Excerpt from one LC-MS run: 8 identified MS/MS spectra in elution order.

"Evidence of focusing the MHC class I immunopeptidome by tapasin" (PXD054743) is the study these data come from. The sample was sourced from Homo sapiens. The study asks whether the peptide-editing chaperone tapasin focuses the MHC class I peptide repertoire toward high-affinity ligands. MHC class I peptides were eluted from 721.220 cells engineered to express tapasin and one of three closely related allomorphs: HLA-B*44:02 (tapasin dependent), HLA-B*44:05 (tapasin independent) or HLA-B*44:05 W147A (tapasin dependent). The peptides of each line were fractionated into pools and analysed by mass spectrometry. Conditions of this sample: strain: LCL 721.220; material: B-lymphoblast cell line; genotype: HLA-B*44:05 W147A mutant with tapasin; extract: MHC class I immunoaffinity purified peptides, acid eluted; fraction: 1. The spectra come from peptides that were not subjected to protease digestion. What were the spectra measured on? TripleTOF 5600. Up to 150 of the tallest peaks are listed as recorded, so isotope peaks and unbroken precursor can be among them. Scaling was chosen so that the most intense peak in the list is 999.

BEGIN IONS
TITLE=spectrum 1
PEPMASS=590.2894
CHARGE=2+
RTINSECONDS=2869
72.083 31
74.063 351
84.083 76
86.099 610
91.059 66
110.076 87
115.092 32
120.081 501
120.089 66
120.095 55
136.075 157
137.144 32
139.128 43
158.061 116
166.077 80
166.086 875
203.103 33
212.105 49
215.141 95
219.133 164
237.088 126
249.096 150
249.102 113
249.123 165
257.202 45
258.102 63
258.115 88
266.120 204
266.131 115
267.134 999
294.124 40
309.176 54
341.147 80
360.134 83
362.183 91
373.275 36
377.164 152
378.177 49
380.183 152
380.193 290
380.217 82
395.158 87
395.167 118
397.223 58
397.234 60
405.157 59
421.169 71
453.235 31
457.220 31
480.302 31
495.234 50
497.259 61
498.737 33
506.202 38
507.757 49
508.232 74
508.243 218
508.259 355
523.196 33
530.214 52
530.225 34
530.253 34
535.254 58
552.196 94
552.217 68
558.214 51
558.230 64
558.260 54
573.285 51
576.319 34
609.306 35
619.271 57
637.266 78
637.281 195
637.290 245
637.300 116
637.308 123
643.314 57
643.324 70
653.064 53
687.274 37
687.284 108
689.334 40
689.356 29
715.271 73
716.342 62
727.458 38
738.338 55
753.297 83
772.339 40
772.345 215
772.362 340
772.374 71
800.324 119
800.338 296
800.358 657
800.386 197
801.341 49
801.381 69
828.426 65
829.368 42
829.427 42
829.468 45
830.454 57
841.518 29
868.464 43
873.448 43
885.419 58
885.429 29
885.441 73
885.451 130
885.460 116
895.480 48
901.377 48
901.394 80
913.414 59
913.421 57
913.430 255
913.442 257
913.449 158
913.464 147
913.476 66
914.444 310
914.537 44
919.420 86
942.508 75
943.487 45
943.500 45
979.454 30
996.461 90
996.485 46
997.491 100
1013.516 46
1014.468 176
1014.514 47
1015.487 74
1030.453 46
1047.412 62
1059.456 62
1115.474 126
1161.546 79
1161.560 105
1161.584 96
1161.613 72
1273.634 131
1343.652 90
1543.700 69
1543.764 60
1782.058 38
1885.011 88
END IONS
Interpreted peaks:
  166.086 y1
  267.134 y2
  380.217 y3
  800.386 y6
  380.193 b3
  508.259 b4
  637.290 b5
  800.358 b6
  913.442 b7
  457.220 b7^2
  249.123 y2-H2O
  919.420 y7-H2O
  362.183 b3-H2O
  996.485 b8-H2O
  498.737 b8-H2O^2
  215.141 a2
  772.362 a6
  885.451 a7
  395.167 EHQ internal
  421.169 QEY internal
  558.230 HQEY internal
  120.081 immonium F
  136.075 immonium Y
Putative peptide: LEHQEYITF
Conf.: 0.99
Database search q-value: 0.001

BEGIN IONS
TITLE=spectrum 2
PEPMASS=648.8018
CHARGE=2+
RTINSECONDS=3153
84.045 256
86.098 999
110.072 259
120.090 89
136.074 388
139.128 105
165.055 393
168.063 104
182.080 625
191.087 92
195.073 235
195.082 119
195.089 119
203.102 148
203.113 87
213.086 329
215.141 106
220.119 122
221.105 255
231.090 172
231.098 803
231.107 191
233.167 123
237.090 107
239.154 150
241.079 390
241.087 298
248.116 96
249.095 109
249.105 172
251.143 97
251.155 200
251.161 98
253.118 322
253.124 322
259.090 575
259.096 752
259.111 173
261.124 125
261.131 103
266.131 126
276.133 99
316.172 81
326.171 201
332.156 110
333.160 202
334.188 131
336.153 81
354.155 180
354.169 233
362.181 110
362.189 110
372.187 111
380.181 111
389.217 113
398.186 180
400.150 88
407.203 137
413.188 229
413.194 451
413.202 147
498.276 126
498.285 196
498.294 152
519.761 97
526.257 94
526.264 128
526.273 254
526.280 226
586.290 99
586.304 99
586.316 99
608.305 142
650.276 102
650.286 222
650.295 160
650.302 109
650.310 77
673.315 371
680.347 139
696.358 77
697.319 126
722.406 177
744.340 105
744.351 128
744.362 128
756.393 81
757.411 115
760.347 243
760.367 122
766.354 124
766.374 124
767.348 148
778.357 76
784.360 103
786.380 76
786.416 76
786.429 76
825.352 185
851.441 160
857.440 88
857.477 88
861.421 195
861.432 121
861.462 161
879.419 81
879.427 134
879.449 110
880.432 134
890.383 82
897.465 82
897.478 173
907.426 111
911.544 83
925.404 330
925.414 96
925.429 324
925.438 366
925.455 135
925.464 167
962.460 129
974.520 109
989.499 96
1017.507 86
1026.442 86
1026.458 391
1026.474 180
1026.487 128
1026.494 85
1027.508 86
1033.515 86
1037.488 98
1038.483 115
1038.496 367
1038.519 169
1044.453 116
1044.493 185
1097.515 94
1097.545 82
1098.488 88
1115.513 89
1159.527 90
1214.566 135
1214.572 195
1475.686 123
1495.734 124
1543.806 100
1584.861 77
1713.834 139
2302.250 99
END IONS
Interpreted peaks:
  182.080 y1
  253.118 y2
  400.150 y3
  778.357 y6
  925.429 y7
  1038.519 y8
  519.761 y8^2
  259.090 b2
  784.360 b6
  897.465 b7
  1044.493 b8
  1115.513 b9
  586.304 y5-CH4SO
  861.432 y7-CH4SO
  241.079 b2-H2O
  354.169 b3-H2O
  766.354 b6-H2O
  767.348 b6-NH3
  879.427 b7-H2O
  880.432 b7-NH3
  1026.474 b8-H2O
  1097.515 b9-H2O
  1098.488 b9-NH3
  231.098 a2
  389.217 IFQ internal
  398.186 HLM(ox) internal
  413.194 FQH internal
  526.280 IFQH internal
  84.045 immonium E-H2O
  86.098 immonium L/I
  110.072 immonium H
  136.074 immonium Y
Putative peptide: EEIFQHLM(ox)AY
Conf.: 0.90
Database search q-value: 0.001

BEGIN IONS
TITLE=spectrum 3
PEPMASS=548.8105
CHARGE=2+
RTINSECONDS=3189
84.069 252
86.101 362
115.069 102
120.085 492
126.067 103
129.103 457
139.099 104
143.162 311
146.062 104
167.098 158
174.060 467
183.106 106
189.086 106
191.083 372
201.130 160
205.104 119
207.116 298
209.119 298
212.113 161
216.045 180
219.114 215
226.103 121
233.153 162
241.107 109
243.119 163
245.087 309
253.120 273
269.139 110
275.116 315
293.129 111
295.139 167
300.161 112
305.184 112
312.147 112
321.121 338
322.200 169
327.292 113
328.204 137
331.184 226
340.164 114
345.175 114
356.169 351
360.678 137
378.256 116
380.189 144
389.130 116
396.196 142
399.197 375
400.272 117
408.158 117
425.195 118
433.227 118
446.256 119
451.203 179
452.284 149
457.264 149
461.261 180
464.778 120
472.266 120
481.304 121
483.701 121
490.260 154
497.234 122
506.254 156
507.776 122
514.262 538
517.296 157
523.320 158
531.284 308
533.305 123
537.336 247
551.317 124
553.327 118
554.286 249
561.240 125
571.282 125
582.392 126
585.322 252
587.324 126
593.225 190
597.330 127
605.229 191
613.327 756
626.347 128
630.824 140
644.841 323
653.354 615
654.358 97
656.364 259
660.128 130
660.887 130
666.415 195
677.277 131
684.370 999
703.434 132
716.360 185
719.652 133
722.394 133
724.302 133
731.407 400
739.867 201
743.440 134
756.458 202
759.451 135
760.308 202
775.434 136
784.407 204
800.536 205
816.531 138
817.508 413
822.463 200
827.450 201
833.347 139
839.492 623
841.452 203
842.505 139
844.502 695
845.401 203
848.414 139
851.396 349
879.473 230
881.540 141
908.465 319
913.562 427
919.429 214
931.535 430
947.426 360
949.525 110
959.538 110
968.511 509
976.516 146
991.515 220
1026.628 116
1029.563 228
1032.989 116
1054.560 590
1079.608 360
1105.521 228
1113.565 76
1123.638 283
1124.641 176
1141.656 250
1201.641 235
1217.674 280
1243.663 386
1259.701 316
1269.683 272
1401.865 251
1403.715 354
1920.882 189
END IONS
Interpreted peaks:
  253.120 y2
  839.492 y7
  968.511 y8
  731.407 b6
  844.502 b7
  931.535 b8
  822.463 y7-NH3
  457.264 b8-H2O^2
Putative peptide: KEFRGLLSF
Conf.: 0.90
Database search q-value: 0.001

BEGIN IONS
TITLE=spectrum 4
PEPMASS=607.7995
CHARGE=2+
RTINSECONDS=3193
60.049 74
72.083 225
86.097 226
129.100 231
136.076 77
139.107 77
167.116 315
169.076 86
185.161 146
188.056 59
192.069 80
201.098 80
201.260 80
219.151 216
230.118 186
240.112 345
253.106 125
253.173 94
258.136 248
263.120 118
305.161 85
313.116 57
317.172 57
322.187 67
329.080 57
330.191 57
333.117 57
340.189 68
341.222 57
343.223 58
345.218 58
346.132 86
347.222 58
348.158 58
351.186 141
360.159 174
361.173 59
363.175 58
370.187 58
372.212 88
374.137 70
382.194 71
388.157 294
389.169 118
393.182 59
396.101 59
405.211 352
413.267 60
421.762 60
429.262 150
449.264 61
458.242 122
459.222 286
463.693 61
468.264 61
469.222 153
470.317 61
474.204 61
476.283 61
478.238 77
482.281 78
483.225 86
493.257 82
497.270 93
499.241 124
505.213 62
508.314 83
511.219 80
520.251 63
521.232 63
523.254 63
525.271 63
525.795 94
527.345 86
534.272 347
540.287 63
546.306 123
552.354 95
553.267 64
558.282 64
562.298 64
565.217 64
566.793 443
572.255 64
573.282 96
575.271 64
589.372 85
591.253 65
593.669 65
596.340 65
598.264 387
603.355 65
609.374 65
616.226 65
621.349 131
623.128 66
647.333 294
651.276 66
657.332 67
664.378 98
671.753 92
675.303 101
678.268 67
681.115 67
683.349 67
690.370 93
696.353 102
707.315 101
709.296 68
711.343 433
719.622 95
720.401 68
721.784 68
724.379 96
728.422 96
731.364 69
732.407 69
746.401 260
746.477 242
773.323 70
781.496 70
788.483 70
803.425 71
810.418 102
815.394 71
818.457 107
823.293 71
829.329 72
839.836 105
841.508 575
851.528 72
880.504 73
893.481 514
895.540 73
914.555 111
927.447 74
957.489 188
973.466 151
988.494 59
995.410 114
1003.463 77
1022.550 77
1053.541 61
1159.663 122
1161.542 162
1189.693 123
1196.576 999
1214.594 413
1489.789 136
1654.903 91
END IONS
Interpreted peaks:
  322.187 y2
  469.222 y3
  598.264 y4
  711.343 y5
  810.418 y6
  957.489 y7
  305.161 y2-NH3
  893.481 y7-CH4SO
  72.083 immonium V
  86.097 immonium L/I
Putative peptide: QEFVLEM(ox)RF
Conf.: 0.90
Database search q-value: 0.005

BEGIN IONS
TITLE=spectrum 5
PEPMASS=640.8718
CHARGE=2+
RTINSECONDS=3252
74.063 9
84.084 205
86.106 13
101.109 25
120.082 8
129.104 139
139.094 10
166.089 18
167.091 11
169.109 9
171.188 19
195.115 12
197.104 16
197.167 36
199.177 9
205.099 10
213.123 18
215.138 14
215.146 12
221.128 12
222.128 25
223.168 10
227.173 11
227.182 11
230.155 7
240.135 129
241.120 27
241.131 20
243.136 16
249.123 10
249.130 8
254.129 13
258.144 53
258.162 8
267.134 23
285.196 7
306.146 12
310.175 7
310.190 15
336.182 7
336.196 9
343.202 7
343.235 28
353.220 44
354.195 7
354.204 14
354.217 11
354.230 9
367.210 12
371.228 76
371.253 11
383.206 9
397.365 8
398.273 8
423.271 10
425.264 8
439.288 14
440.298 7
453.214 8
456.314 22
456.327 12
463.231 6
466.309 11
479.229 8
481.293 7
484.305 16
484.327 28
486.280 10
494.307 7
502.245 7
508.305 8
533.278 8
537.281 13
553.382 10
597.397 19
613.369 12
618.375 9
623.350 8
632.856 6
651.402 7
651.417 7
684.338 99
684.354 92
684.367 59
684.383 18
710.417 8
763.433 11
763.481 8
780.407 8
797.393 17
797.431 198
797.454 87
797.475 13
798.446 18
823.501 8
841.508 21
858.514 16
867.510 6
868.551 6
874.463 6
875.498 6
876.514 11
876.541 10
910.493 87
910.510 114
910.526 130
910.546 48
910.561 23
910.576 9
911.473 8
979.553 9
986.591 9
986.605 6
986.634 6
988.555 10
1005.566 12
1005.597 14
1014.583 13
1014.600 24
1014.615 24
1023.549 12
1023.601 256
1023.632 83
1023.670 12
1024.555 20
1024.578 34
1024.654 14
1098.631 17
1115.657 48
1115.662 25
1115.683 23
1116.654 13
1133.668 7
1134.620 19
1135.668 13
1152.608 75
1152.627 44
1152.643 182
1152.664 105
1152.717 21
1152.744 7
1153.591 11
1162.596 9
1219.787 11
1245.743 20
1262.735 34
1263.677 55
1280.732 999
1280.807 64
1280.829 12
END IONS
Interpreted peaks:
  166.089 y1
  267.134 y2
  684.354 y6
  797.431 y7
  910.510 y8
  1023.601 y9
  1152.643 y10
  258.144 b2
  371.228 b3
  484.305 b4
  597.397 b5
  1014.615 b9
  1115.657 b10
  249.123 y2-H2O
  453.214 y4-H2O
  780.407 y7-NH3
  1005.597 y9-H2O
  1134.620 y10-H2O
  240.135 b2-H2O
  241.120 b2-NH3
  353.220 b3-H2O
  354.204 b3-NH3
  466.309 b4-H2O
  425.264 b8-H2O^2
  1098.631 b10-NH3
  101.109 a1
  343.235 a3
  1280.732 p
  306.146 GFT internal
  440.298 LLGR internal
  120.082 immonium F
  1116.654 b10 iso1
Putative peptide: KEILLGRGFTF
Conf.: 0.99
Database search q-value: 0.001

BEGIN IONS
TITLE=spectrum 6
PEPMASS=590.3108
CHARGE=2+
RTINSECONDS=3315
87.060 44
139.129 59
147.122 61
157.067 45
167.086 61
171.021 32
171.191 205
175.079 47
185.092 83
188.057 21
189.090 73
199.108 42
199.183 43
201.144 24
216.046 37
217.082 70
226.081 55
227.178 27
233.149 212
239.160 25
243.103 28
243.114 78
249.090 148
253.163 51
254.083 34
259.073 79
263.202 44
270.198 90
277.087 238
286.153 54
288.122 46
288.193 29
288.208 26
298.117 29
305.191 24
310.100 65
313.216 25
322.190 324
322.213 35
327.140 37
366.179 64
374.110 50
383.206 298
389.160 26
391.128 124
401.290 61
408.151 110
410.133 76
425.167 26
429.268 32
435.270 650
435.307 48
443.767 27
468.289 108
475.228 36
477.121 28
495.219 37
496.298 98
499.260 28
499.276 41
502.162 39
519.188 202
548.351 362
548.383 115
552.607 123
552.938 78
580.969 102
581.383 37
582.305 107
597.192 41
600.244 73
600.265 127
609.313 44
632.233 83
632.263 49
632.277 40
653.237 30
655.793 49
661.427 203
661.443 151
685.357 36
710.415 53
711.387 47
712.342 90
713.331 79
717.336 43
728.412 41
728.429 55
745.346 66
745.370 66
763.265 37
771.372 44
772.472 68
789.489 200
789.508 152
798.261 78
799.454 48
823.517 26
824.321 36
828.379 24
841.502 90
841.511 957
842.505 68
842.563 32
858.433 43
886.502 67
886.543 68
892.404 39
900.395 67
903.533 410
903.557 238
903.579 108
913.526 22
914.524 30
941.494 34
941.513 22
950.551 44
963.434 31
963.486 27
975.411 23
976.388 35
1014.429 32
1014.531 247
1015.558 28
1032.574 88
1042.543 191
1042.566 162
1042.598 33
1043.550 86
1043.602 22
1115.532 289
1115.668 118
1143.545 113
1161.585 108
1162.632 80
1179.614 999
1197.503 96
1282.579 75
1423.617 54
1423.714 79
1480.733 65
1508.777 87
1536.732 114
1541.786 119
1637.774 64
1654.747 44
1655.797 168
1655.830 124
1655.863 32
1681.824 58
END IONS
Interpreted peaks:
  322.190 y2
  435.270 y3
  548.351 y4
  661.443 y5
  789.489 y6
  903.533 y7
  1032.574 y8
  277.087 b2
  391.128 b3
  519.188 b4
  632.263 b5
  745.346 b6
  858.433 b7
  1014.531 b8
  772.472 y6-NH3
  886.502 y7-NH3
  1015.558 y8-NH3
  259.073 b2-H2O
  502.162 b4-NH3
  499.260 b8-NH3^2
  249.090 a2
  1179.614 p
Putative peptide: M(ox)ENQLILRF
Conf.: 0.99
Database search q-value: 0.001

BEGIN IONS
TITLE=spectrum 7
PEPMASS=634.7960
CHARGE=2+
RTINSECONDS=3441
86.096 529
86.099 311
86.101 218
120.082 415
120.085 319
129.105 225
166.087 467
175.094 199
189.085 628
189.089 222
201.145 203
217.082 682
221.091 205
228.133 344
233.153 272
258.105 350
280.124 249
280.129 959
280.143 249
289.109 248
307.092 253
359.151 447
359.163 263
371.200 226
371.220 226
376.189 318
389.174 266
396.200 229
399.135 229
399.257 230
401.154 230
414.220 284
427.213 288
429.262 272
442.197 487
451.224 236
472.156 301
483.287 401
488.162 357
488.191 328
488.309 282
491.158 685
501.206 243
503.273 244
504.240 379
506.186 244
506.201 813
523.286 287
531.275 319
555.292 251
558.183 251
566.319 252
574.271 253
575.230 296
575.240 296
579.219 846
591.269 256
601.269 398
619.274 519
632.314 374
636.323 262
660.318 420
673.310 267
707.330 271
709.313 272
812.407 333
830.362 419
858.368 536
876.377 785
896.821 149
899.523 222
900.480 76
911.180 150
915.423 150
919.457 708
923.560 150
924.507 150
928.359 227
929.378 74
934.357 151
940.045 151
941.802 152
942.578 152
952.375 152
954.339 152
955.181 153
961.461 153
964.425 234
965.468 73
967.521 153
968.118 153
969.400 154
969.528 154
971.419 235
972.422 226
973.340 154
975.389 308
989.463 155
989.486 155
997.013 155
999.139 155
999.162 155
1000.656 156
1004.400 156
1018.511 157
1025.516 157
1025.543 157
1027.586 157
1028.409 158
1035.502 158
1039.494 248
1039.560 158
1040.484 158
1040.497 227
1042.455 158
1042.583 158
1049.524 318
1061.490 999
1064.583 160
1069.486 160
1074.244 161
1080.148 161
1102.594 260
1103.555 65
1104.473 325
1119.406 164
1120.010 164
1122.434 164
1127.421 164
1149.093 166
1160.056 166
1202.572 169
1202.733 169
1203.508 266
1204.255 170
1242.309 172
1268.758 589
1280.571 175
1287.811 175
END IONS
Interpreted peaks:
  166.087 y1
  280.129 y2
  217.082 b2
  359.151 b4
  506.186 b5
  619.274 b6
  876.377 b8
  989.463 b9
  376.189 y3-NH3
  504.240 y4-H2O
  601.269 b6-H2O
  858.368 b8-H2O
  189.085 a2
  961.461 a9
  86.096 immonium L/I
  120.082 immonium F
Putative peptide: SEAAM(ox)LQELNF
Conf.: 0.99
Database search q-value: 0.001

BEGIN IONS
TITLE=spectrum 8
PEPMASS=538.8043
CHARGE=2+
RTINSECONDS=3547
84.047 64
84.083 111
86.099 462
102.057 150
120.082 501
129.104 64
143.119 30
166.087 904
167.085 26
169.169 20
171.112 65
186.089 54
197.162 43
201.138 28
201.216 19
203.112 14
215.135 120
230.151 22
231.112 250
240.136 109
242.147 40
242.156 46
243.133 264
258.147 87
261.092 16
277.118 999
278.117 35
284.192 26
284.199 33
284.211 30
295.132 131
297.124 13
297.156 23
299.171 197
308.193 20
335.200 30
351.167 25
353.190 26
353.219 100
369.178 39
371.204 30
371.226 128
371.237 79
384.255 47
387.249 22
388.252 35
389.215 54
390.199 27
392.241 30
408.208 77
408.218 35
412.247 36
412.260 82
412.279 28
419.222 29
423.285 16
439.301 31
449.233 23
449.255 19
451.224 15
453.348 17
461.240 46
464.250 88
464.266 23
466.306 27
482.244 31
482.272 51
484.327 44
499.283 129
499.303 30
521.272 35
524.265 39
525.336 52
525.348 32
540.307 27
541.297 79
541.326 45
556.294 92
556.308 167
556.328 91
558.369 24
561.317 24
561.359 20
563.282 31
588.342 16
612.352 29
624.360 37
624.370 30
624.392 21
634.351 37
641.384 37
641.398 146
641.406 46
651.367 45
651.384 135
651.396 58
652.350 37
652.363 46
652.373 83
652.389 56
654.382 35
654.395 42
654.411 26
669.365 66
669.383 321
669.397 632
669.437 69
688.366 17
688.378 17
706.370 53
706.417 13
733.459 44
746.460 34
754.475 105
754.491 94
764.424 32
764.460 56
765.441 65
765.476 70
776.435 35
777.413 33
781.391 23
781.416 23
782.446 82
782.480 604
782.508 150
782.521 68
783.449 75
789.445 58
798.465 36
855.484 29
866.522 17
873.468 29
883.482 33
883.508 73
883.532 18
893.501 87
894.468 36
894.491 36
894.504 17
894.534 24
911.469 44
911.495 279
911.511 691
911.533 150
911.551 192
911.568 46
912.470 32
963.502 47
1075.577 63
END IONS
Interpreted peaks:
  166.087 y1
  295.132 y2
  408.208 y3
  706.370 y6
  258.147 b2
  371.226 b3
  499.283 b4
  556.308 b5
  669.397 b6
  335.200 b6^2
  782.480 b7
  911.511 b8
  277.118 y2-H2O
  390.199 y3-H2O
  688.366 y6-H2O
  240.136 b2-H2O
  353.219 b3-H2O
  651.384 b6-H2O
  652.363 b6-NH3
  764.460 b7-H2O
  765.441 b7-NH3
  893.501 b8-H2O
  894.491 b8-NH3
  230.151 a2
  641.398 a6
  143.119 GL-CO internal
  171.112 GL internal
  186.089 QG internal
  243.133 EL internal
  284.199 GLL internal
  299.171 LQG internal
  86.099 immonium L/I
  120.082 immonium F
  894.504 b8-H2O iso1
Putative peptide: KELQGLLEF
Conf.: 0.99
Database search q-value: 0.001